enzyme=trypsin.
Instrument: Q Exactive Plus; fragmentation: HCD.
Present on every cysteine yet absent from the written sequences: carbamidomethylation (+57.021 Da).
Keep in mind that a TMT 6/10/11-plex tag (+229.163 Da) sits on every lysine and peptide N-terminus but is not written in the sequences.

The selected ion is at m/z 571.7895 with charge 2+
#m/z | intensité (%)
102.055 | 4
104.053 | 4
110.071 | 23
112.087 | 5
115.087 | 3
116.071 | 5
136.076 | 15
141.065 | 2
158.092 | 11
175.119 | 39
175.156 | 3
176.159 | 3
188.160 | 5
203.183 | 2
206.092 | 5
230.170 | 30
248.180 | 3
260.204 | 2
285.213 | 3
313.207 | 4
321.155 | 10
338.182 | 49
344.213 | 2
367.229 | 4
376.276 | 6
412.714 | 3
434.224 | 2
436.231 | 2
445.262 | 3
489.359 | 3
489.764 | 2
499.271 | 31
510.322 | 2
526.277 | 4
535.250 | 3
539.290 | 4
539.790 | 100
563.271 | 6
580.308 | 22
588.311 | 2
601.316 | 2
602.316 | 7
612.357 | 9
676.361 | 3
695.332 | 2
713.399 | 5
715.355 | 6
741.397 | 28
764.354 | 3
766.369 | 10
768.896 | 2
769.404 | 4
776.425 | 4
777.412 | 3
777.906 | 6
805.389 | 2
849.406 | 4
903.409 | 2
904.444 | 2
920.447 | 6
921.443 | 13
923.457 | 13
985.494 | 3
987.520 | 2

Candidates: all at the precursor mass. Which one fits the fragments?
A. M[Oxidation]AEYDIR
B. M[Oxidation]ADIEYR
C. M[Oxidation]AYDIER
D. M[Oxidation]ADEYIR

B; M[Oxidation]ADIEYR. b and y ions matched in the spectrum: 3 for A, 8 for B, 3 for C and 5 for D.

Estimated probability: 0.99
Peak labels: y1+ = 175.119, y2+ = 338.182, y4+ = 580.308, y5+ = 695.332, y6+ = 766.369, b3+ = 563.271, b4+ = 676.361, b5+ = 805.389, y1-NH3+ = 158.092, y2-NH3+ = 321.155, b3-CH4SO+ = 499.271, b4-CH4SO+ = 612.357, b5-CH4SO+ = 741.397, precursor-CH4SO++ = 539.790, imm. E = 102.055, imm. M = 104.053, imm. R-NH3 = 112.087, imm. Y = 136.076, tag ion = 230.170